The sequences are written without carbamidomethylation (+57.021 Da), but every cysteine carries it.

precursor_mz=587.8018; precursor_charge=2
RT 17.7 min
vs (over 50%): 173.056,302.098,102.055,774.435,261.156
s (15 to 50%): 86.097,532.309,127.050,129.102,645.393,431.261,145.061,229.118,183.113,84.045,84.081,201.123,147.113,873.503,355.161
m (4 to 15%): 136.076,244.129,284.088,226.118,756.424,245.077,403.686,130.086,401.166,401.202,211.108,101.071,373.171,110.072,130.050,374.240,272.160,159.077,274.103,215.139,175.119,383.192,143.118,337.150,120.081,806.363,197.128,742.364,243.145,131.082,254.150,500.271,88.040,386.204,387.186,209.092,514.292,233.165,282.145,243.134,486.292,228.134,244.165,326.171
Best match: GDEVEITGINK (confidence 99%)
Calculated mass: 1173.5877 Da | Mass error: +1.1 ppm | Protein match: Large ribosomal subunit protein uL6 (rpl6, O26127) | Protein's organism: Methanothermobacter thermautotrophicus | Neutral mass: 1173.589 Da | Residues whose order the peaks leave open: G1-D2
Peaks accounted for: [(84.05, "immonium E-H2O"), (84.08, "immonium K-NH3"), (86.10, "immonium L/I"), (88.04, "immonium D"), (102.06, "immonium E"), (129.10, "y1-H2O"), (130.09, "y1-NH3"), (131.08, "internal TG-CO"), (145.06, "a2"), (147.11, "y1"), (159.08, "internal TG"), (173.06, "b2"), (197.13, "internal IT-H2O"), (201.12, "internal EV-CO"), (211.11, "internal EV-H2O"), (215.14, "internal IT"), (228.13, "internal IN"), (229.12, "internal EV"), (243.13, "internal EI"), (243.15, "y2-H2O"), (244.13, "y2-NH3"), (245.08, "internal DE"), (254.15, "internal ITG-H2O"), (261.16, "y2"), (272.16, "internal ITG"), (274.10, "a3"), (284.09, "b3-H2O"), (302.10, "b3"), (373.17, "a4"), (374.24, "y3"), (386.20, "internal TGIN"), (401.17, "b4"), (401.20, "internal EITG"), (431.26, "y4"), (532.31, "y5"), (645.39, "y6"), (756.42, "y7-H2O"), (774.44, "y7"), (873.50, "y8")]

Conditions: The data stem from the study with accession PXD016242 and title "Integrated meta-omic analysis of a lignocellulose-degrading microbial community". Experimental condition: organism: SEM1b microbial consortium (Ruminiclostridium thermocellum, Coprothermobacter proteolyticus, Methanothermobacter thermautotrophicus and others); material: cells from culture; medium: spruce cellulose medium; time: 13 h. Proteins were subjected to digestion with trypsin. Recorded with HCD fragmentation (instrument: Q Exactive).